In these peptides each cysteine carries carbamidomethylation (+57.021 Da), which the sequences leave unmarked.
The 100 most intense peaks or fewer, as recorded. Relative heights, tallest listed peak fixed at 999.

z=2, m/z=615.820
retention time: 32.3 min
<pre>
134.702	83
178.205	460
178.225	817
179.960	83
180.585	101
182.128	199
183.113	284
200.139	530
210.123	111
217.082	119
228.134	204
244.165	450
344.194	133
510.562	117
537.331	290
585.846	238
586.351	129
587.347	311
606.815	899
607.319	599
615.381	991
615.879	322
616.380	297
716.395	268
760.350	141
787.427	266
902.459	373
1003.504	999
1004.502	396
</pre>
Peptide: QVTDAETK(gg)PK (prob. 99%)
Mods: a diglycine remnant of ubiquitin on K8 | Molecular formula: C51H87N15O20 | Theoretical neutral mass: 1229.6252 Da | Cleavages seen: 6 of 9 | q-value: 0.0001 | From protein: Mitotic checkpoint protein BUB3 (BUB3, O43684) | Location: 315-324 | Protein's organism: Homo sapiens | Order taken from the database: Q1-V2, T7-K8, P9-K10
Peaks accounted for: 200.139 = a2 | 210.123 = b2-H2O | 217.082 = int. TD | 228.134 = b2 | 244.165 = y2 | 344.194 = int. TK(gg) | 587.347 = y4 | 606.815 = parent-H2O++ | 607.319 = parent-H2O++ isotope | 716.395 = y5 | 787.427 = y6 | 902.459 = y7 | 1003.504 = y8 | 1004.502 = y8 isotope

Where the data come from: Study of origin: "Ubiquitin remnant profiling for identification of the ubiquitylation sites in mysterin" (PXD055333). In terms of species, the sample is from Homo sapiens. Recorded for this sample: strain: HEK293T; material: cells; genotype: mysterin wild type overexpression; extract: K-ε-GG ubiquitin remnant peptide enrichment. The peptides result from digestion with trypsin. The measurements used Orbitrap Fusion Lumos as the mass spectrometer and HCD for fragmentation.